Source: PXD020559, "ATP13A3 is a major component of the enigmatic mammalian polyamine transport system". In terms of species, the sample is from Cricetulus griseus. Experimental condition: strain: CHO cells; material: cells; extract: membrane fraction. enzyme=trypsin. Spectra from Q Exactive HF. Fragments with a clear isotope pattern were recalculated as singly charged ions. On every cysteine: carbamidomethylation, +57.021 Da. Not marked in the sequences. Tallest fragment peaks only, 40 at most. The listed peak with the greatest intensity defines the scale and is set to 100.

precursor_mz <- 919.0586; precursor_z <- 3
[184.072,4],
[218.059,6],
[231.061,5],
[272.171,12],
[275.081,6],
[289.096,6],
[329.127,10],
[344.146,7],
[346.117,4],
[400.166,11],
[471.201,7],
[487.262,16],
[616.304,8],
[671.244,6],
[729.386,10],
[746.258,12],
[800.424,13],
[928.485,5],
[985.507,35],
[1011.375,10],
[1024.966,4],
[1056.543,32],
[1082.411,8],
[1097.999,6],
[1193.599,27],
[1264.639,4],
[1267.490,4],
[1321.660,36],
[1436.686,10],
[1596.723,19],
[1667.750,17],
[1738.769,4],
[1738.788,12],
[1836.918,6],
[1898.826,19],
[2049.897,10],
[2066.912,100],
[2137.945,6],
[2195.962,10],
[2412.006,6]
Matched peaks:
| m/z | ion |
|---|---|
| 272.171 | y2 +PR |
| 487.262 | y4 +SQ |
| 616.304 | y5 +E |
| 729.386 | y6 +L |
| 800.424 | y7 +A |
| 928.485 | y8 +Q |
| 985.507 | y9 +G |
| 1056.543 | y10 +A |
| 1193.599 | y11 +H |
| 1264.639 | y12 +A |
| 1321.660 | y13 +G |
| 1436.686 | y14 +D |
| 1596.723 | y15 +C |
| 1667.750 | y16 +A |
| 1738.788 | y17 +A |
| 1898.826 | y18 +C |
| 2066.912 | y20 +PA |
| 2137.945 | y21 +A |
| 1097.999 | y22^2+ +G |
| 2412.006 | y24 +GC |
| 231.061 | b2 +DD |
| 344.146 | b3 +I |
| 2049.897 | y20-NH3 |
| 671.244 | b7-H2O |
| 218.059 | GC internal |
| 275.081 | GCG internal |
| 289.096 | CGA internal |
| 329.127 | PAC internal |
| 346.117 | GCGA internal |
| 400.166 | APAC internal |
| 471.201 | PACAA internal |
Best candidate: DDIGCGAPACAACDGAHAGQALESQPR (0.99)
Modified residues: only the fixed ones
Elemental formula: C108H171N37O42S3
Calculated mass: 2754.1544 Da
Bonds covered: 21 of 26
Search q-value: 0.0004
Observed mass: 2754.154 Da